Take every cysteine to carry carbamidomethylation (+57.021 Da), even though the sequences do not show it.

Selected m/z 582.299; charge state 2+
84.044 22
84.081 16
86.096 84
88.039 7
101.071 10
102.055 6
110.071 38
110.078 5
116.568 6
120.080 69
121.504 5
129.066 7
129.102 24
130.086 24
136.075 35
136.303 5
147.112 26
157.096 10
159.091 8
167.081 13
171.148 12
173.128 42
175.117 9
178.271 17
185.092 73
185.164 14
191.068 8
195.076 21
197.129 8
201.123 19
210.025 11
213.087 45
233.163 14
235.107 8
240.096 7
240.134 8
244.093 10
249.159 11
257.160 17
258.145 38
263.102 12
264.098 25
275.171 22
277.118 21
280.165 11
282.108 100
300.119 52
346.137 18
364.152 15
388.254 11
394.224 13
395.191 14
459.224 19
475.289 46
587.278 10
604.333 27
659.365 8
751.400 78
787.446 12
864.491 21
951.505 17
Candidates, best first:
* DPSIFESLQK (0.99)
Mods: none
Calculated monoisotopic mass: 1162.5870 Da
Matched intensity: 72%
Species: Homo sapiens
Measured neutral mass: 1162.583 Da
Termini: one end was not made by the enzyme
Order taken from the database: D1-P2
Matched peaks:
  282.108 b3-18
  86.096 imm. L/I
  751.400 y6
  185.092 a2
  120.080 imm. F
  300.119 b3
  475.289 y4
  213.087 b2
  173.128 int(SI-28)
  258.145 y2-17
  604.333 y5
  147.112 y1
  130.086 y1-17
  129.102 y1-18
  84.044 imm. E-18
  275.171 y2
  195.076 b2-18
  277.118 int(FE)
  864.491 y7
  201.123 int(SI)
  346.137 int(FES-18)
  951.505 y8
  257.160 y2-18
  84.081 imm. K-17
  364.152 int(FES)
  395.191 b4-18
  388.254 y3
  101.071 imm. Q
  88.039 a1
  102.055 imm. E

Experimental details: Organism: Homo sapiens. The sample: material: conditioned medium; strain: follower subpopulation. Digestion enzyme: trypsin. Fragmentation was carried out by HCD, with Thermo Orbitrap Fusion Lumos Tribrid as the instrument.